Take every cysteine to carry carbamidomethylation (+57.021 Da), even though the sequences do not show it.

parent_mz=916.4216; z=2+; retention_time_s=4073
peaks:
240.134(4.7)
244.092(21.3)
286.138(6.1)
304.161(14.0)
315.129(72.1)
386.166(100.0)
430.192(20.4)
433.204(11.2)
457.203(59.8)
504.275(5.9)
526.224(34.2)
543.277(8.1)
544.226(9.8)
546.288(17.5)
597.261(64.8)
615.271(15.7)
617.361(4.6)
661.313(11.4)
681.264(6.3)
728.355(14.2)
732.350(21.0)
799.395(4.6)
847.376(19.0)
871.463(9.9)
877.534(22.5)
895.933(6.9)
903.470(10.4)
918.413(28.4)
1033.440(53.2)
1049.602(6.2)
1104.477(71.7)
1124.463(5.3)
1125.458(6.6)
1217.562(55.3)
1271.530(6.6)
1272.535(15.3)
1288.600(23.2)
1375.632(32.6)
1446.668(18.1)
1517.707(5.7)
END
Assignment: [Carbamyl]-AEAAASALADADADLEER (prob. 99%)
Theoretical neutral mass: 1830.8232 Da
Mass error: +3.0 ppm
Order not fixed by the main ion series: A1-E2, E17-R18
What each peak is: [(304.161, "y2"), (433.204, "y3"), (546.288, "y4"), (661.313, "y5"), (732.350, "y6"), (847.376, "y7"), (918.413, "y8"), (1033.440, "y9"), (1104.477, "y10"), (1217.562, "y11"), (1288.600, "y12"), (1375.632, "y13"), (1446.668, "y14"), (1517.707, "y15"), (244.092, "b2"), (315.129, "b3"), (386.166, "b4"), (457.203, "b5"), (615.271, "b7"), (728.355, "b8"), (799.395, "b9"), (526.224, "b6-H2O"), (597.261, "b7-H2O")]

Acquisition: Taxon: Homo sapiens. Sample conditions: strain: BT-474; material: cultured breast cancer cells; extract: full proteome, hydrophilic strong anion exchange fractionation; fraction: 21. Cleavage enzyme: trypsin. How were the ions fragmented? By HCD.